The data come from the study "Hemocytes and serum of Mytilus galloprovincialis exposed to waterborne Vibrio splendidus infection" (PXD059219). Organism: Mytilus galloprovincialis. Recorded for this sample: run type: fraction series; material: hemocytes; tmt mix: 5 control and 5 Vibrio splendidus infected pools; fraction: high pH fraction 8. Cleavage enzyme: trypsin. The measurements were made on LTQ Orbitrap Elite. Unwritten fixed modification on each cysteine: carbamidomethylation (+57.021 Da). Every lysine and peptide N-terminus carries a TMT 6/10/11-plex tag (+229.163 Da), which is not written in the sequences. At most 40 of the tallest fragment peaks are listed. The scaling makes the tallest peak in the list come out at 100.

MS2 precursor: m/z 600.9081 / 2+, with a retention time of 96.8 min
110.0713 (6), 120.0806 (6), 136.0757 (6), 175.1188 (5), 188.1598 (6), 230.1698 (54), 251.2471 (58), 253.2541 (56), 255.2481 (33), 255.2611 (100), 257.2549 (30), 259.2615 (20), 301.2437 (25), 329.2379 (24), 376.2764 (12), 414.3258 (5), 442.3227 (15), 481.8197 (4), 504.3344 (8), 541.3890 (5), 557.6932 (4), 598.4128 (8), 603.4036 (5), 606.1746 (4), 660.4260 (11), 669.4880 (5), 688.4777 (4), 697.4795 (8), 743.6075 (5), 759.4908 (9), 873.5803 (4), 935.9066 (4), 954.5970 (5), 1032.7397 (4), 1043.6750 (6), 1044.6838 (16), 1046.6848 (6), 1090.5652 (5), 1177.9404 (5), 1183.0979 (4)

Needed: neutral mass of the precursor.
1199.802 Da, from (m/z − 1.00728) × 2.

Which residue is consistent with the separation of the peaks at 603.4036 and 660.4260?
Observed difference: 57.0224. Matching residue: glycine (G). Residue mass: 57.0215.

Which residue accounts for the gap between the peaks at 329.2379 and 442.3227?
With a residue mass of 113.0841, leucine or isoleucine (L/I) matches the gap of 113.0848.

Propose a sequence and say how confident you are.
VLVGVQK (confident)

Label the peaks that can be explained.
  376.2764 y1 +K
  504.3344 y2 +Q
  603.4036 y3 +V
  660.4260 y4 +G
  759.4908 y5 +V
  329.2379 b1 +V
  442.3227 b2 +L
  541.3890 b3 +V
  598.4128 b4 +G
  697.4795 b5 +V
  301.2437 a1
  414.3258 a2
  669.4880 a5
  230.1698 cleaved tag

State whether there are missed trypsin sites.
Missed sites: 0.